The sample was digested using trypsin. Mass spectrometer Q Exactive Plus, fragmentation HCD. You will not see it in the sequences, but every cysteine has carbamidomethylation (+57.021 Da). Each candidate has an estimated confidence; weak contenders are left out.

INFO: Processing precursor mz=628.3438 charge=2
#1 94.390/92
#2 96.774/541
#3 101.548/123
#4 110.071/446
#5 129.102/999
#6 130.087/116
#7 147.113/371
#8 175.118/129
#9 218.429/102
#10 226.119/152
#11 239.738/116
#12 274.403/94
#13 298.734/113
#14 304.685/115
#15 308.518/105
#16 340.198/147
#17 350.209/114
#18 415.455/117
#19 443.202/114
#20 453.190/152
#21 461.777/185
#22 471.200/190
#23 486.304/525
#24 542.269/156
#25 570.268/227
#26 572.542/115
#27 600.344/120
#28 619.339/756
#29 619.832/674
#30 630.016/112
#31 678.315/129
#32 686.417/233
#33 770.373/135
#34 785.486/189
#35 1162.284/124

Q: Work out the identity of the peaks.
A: 147.113 -> y1, 486.304 -> y4, 686.417 -> y6, 785.486 -> y7, 461.777 -> y8++, 471.200 -> b4, 570.268 -> b5, 770.373 -> b7, 129.102 -> y1-H2O, 130.087 -> y1-NH3, 453.190 -> b4-H2O, 443.202 -> a4, 542.269 -> a5, 619.339 -> precursor-H2O++, 619.832 -> precursor-NH3++, 340.198 -> int PNK, 110.071 -> imm H

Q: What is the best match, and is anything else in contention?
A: EGFHVVTPNKK - very strong, 99%

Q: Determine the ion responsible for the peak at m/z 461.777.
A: Assignment for m/z 461.777: y8++, i.e. the last 8 residues (HVVTPNKK), charge 2+.

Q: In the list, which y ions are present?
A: y1, y4, y6, y7 and y8.

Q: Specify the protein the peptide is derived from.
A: Bifunctional aspartokinase/homoserine dehydrogenase 1 (thrA, P00561, Escherichia coli), residues 570 to 580.